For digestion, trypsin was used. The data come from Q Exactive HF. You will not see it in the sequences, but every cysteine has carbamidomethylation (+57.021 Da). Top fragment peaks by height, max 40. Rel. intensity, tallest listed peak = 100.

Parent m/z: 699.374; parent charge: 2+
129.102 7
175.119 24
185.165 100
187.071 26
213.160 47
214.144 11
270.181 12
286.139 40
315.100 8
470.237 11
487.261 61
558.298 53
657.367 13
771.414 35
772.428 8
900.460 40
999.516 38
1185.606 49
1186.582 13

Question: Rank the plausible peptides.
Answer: IVGEVENVAPGASR
Estimated probability: 0.99
Not ruled out: none

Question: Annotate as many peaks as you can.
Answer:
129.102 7 unknown
175.119 24 y1
185.165 100 a2
187.071 26 internal-GE
213.160 47 b2
214.144 11 unknown
270.181 12 b3
286.139 40 internal-VGE
315.100 8 unknown
470.237 11 y5-NH3
487.261 61 y5
558.298 53 y6
657.367 13 y7
771.414 35 y8
772.428 8 unknown
900.460 40 y9
999.516 38 y10
1185.606 49 unknown
1186.582 13 unknown

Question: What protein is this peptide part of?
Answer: Lipoprotein (MTE01_05840, A0A4Y3QIA0, Microbacterium testaceum), residues 80 to 93.

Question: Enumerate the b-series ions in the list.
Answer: b2 and b3.

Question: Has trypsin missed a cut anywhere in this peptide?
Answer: Missed sites: 0.

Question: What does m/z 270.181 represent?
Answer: Ion: b3. m/z: 270.181. Corresponds to the first 3 residues (IVG), charge 1+.